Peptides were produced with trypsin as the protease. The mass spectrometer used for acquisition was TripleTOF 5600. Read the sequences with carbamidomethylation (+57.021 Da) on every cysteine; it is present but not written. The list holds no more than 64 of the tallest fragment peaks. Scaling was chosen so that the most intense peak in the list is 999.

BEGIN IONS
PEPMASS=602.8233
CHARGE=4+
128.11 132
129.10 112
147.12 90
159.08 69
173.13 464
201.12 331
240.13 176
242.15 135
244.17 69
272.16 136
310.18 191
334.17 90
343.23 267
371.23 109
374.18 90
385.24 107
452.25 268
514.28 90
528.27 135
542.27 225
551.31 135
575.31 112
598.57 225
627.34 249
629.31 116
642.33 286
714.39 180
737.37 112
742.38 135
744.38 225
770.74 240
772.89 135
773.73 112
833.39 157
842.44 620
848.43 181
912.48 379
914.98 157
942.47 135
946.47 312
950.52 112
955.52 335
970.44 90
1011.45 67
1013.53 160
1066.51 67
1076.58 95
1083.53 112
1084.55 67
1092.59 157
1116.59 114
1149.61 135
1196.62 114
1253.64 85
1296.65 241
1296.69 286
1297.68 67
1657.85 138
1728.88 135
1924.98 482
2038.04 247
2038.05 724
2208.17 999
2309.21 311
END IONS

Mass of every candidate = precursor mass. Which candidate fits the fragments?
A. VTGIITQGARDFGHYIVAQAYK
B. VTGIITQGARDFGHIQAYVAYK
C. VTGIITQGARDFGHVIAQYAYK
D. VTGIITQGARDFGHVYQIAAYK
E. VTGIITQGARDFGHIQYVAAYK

Candidate E. Matched b and y ions stand at 18 for A, 18 for B, 16 for C, 17 for D and 20 for E.

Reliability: 0.99
Matched peaks: 147.12 (y1); 310.18 (y2); 452.25 (y4); 551.31 (y5); 714.39 (y6); 842.44 (y7); 955.52 (y8); 1092.59 (y9); 1149.61 (y10); 575.31 (y10++); 1296.69 (y11); 848.43 (y15++); 912.48 (y16++); 1924.98 (y17); 642.33 (y17+++); 2038.05 (y18); 2208.17 (y20); 2309.21 (y21); 201.12 (b2); 371.23 (b4); 129.10 (y1-H2O); 240.13 (b3-H2O); 173.13 (a2); 343.23 (a4); 598.57 (precursor-NH3++++); 159.08 (internal TG); 242.15 (internal IQ); 272.16 (internal TGI); 542.27 (internal HIQY)